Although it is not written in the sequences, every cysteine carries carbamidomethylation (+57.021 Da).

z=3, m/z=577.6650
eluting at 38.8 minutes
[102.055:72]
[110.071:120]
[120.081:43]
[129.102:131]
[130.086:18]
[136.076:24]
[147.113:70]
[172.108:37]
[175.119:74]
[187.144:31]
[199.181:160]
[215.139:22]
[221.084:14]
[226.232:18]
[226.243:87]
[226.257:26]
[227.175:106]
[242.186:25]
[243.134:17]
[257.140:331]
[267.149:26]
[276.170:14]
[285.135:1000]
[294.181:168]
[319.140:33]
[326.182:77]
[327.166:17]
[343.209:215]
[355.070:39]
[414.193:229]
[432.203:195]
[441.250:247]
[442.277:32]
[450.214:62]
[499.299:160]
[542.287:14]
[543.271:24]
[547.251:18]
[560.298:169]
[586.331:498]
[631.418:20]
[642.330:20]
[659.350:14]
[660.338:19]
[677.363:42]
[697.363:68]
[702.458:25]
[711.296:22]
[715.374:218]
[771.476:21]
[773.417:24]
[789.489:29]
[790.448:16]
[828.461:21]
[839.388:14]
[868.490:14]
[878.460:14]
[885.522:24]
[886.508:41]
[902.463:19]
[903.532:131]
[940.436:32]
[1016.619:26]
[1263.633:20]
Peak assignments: {"y1": 175.119, "y3": 343.209, "y3++": 172.108, "y4": 442.277, "y5": 499.299, "y6": 586.331, "y7": 715.374, "y8": 828.461, "y12": 1263.633, "b2": 227.175, "b5": 631.418, "b6": 702.458, "b7": 789.489, "b8": 903.532, "b9": 1016.619, "y3-NH3": 326.182, "y7-H2O": 697.363, "b7-H2O": 771.476, "b8-H2O": 885.522, "b8-NH3": 886.508, "a2": 199.181, "immonium E": 102.055, "immonium Y": 136.076}
Leading candidate: LLIKYASNLESGVPAR (confident, 99%)
Formula: C78H131N21O23
Share of listed intensity explained: 38%
Bond coverage: 12 of 15
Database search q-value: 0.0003

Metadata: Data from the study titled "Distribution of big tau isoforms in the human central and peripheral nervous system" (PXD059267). The sample under study is from Homo sapiens. Tissue homogenates; tau immunoprecipitated with antibody cocktail, reduced/alkylated, on-bead trypsin digestion, HLB desalting; nanoLC C18 (HSS T3) 55 min gradient on Orbitrap Exploris 480, positive mode DDA with HCD. Digestion of the proteins employed trypsin. Spectra were acquired by HCD fragmentation; the instrument was Orbitrap Exploris 480.